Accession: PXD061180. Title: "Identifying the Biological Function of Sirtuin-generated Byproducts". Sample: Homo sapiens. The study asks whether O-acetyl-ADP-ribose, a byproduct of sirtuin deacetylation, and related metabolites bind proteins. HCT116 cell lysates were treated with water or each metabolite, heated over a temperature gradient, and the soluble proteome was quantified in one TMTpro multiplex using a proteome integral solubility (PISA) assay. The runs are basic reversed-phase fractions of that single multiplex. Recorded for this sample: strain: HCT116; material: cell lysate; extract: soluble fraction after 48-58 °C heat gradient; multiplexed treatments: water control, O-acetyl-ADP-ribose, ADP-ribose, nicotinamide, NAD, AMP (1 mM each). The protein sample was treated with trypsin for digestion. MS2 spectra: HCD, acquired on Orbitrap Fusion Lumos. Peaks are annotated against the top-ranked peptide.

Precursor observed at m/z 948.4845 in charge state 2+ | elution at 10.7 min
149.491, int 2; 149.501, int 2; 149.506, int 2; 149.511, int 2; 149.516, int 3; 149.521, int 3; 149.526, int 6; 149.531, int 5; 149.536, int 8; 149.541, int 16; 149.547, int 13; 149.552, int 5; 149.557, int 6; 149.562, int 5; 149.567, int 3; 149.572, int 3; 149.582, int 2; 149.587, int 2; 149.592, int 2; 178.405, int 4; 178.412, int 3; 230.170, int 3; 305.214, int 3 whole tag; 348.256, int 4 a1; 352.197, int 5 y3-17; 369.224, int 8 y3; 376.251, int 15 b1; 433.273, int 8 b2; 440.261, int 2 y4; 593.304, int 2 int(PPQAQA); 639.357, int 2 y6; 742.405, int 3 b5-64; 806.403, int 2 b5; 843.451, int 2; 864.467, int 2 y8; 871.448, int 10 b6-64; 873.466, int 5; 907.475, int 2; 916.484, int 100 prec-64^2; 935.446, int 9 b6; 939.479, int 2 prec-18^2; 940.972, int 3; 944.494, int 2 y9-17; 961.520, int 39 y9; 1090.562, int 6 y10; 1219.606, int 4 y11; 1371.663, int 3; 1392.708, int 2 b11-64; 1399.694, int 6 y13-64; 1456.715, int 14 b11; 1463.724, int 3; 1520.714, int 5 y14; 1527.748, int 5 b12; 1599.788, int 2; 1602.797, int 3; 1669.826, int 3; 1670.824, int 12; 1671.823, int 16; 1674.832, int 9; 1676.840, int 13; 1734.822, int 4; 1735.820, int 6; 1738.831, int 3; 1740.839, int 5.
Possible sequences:
1. (tmtpro)-AGPM(ox)EEPPQAQAPPR - very high
Monoisotopic mass: 1894.9532 Da | Precursor mass error: +0.7 ppm | Bonds covered: 9 of 14 | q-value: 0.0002 | Source protein: Drebrin (DBN1, Q16643) | Observed mass: 1894.954 Da | Residues whose order the peaks leave open: P3-M4, P8-Q9, A10-Q11, P13-R15